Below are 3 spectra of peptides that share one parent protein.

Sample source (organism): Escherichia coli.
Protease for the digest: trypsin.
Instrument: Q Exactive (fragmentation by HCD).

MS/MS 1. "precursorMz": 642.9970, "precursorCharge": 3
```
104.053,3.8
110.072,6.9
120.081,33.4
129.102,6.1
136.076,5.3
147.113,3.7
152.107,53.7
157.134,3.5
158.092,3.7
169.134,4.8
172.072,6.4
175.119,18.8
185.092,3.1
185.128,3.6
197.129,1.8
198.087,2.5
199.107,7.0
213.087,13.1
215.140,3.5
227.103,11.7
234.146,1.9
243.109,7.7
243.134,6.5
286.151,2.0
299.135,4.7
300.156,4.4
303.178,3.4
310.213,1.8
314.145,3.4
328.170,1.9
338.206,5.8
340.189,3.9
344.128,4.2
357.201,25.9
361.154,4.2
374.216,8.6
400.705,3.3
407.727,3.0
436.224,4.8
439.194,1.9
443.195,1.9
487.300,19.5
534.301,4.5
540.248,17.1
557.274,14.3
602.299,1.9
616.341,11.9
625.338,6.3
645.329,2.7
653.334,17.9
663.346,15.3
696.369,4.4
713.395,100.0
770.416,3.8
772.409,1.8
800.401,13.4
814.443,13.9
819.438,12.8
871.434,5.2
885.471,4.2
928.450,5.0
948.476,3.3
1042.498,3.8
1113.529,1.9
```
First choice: PDMK[Crotonyl]LFAGNATPELAQR - 0.99
Fragment assignments:
104.053,immonium M
120.081,immonium F
157.134,internal LA-28
158.092,y1-17
172.072,internal GN
175.119,y1
185.092,a2
185.128,internal LA
199.107,internal TP
213.087,b2
215.140,internal EL-28
227.103,internal PE
243.109,internal AGN
243.134,internal EL
286.151,y2-17
303.178,y2
310.213,internal K[Crotonyl]L
314.145,internal AGNA
328.170,internal MK[Crotonyl]
340.189,internal PEL
344.128,b3
357.201,y6^2
374.216,y3
400.705,b6^2
407.727,y7^2
436.224,b7^2
443.195,internal DMK[Crotonyl]
487.300,y4
540.248,b4
557.274,b10^2
616.341,y5
625.338,a5
653.334,b5
696.369,y6-17
713.395,y6
772.409,a6
800.401,b6
814.443,y7
871.434,b7
885.471,y8
928.450,b8
1042.498,b9
1113.529,b10

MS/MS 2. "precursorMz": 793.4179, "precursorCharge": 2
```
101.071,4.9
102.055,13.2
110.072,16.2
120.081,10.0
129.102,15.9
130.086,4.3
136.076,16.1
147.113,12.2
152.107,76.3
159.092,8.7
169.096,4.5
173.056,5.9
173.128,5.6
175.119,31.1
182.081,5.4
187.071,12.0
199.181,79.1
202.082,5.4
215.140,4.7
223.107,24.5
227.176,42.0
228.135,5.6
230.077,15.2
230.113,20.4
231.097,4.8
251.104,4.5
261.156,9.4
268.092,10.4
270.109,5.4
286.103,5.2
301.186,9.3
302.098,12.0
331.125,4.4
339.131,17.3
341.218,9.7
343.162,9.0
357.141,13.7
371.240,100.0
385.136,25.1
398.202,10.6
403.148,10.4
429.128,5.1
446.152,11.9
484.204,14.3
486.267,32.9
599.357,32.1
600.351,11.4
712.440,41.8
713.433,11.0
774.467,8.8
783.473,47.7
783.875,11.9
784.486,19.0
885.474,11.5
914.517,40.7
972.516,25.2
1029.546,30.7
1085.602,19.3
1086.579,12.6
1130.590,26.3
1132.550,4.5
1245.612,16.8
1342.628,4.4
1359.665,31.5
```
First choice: LLNDTDMAIIDK[Crotonyl]R - 0.99
Fragment assignments:
175.119,y1
199.181,a2
202.082,internal ND-28
227.176,b2
228.135,internal LN
230.077,internal ND
331.125,internal NDT
341.218,b3
343.162,internal LND
371.240,y2
446.152,internal NDTD
486.267,y3
599.357,y4
712.440,y5
783.473,y6
914.517,y7
1029.546,y8
1130.590,y9
1245.612,y10
1342.628,y11-17
1359.665,y11

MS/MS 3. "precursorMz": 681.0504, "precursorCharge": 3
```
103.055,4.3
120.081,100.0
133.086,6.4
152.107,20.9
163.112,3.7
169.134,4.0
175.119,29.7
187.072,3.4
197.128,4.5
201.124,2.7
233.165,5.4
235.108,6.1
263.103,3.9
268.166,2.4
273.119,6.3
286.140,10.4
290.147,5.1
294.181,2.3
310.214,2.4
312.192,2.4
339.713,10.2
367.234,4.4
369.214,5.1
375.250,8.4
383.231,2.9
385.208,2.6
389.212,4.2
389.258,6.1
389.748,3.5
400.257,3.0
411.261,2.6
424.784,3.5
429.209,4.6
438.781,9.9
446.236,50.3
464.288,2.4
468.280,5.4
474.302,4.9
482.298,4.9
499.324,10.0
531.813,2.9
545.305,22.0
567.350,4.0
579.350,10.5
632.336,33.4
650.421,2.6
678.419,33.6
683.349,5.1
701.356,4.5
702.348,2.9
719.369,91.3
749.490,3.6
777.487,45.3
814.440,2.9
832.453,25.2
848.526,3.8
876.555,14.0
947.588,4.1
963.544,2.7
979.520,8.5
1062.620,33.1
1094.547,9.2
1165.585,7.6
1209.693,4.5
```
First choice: VPITAK[Crotonyl]VVADFLSSVGVDR - 0.98
Fragment assignments:
120.081,immonium F
169.134,a2
175.119,y1
187.072,internal AD
197.128,b2
201.124,internal LS
235.108,internal DF-28
263.103,internal DF
268.166,internal AK[Crotonyl]
273.119,y2-17
286.140,internal VAD
290.147,y2
294.181,internal PIT-18
310.214,b3
312.192,internal PIT
339.713,b6^2
367.234,internal AK[Crotonyl]V
369.214,internal TAK[Crotonyl]
383.231,internal PITA
385.208,internal VVAD
389.212,y3
411.261,b4
429.209,y4-17
438.781,b8^2
446.236,y4
464.288,b5-18
468.280,internal TAK[Crotonyl]V
474.302,b9^2
482.298,b5
531.813,b10^2
545.305,y5
579.350,internal PITAK[Crotonyl]
632.336,y6
650.421,a6
678.419,b6
701.356,y7-18
702.348,y7-17
719.369,y7
749.490,a7
777.487,b7
814.440,y8-18
832.453,y8
876.555,b8
947.588,b9
979.520,y9
1062.620,b10
1094.547,y10
1165.585,y11
1209.693,b11

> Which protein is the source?
Ribose-phosphate pyrophosphokinase (prs, P0A719).

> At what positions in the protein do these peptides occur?
PDMKLFAGNATPELAQR (2-18), VPITAKVVADFLSSVGVDR (106-124), LLNDTDMAIIDKR (183-195).

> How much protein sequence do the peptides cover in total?
Coverage = 49/315 residues = 16%.